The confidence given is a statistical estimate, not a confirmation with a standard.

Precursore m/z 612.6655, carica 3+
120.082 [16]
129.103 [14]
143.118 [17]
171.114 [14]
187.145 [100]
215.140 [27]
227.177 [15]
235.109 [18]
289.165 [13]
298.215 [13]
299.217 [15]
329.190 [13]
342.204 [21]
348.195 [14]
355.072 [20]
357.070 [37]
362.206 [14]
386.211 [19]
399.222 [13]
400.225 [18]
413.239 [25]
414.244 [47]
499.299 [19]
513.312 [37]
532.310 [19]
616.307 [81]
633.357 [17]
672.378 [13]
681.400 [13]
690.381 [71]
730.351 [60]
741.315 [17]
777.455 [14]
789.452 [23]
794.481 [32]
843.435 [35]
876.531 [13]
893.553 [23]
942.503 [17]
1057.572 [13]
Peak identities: 120.082 = F immonium, 129.103 = y1-H2O, 187.145 = a2, 215.140 = b2, 348.195 = internal LSF, 362.206 = y3, 532.310 = y5, 633.357 = b6, 672.378 = y7-H2O, 690.381 = y7, 789.452 = y8, 1057.572 = y12-H2O
Putative peptide: TLSFLAQGGTAVGTGLNTK
Probability: 90%
Formula: C80H134N22O27
Monoisotopic mass: 1834.9789 Da
Mass error: -2.3 ppm
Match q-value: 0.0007
Measured neutral mass: 1834.975 Da
Order not fixed by the main ion series: T1-L2, S3-A6, Q7-A11, G13-T14, G15-L16, N17-K19

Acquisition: The sample comes from Saccharomyces cerevisiae. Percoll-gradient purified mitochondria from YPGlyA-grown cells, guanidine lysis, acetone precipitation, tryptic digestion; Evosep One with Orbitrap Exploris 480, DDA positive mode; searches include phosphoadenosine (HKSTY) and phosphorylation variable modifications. The sample: material: mitochondria; genotype: fmp40 deletion; method: Orbitrap Exploris 480, DDA positive mode. Peptides were generated by digestion with trypsin. Method used for fragmentation: HCD.